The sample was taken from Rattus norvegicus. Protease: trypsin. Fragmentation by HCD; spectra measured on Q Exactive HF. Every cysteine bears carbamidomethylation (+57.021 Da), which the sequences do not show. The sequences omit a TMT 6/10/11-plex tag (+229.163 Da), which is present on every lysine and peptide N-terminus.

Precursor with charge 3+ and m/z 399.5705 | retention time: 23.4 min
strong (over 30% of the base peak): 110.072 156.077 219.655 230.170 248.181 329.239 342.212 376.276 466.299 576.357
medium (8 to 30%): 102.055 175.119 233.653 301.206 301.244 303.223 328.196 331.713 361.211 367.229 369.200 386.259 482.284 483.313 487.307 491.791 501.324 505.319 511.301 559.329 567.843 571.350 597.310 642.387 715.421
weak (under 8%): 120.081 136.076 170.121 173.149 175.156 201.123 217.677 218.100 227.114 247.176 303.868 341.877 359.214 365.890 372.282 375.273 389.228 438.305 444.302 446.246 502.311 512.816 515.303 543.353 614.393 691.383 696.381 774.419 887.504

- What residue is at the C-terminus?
  The residue is arginine (R).

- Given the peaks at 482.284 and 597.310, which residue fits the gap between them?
  Measured gap 115.026 versus residue mass 115.027: a match to aspartate (D).

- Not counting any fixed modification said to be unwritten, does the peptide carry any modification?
  No modification to report.

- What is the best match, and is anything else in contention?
  AVTVDLGHR
ID confidence: secure

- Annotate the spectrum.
  H immonium 110.072; y1 175.119; intact tag 230.170; b1 301.206; y3 369.200; a2 372.282; y4 482.284; b3-H2O 483.313; b3 501.324; y5 597.310; y6 696.381; b5 715.421

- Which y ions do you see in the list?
  y1, y3, y4, y5 and y6.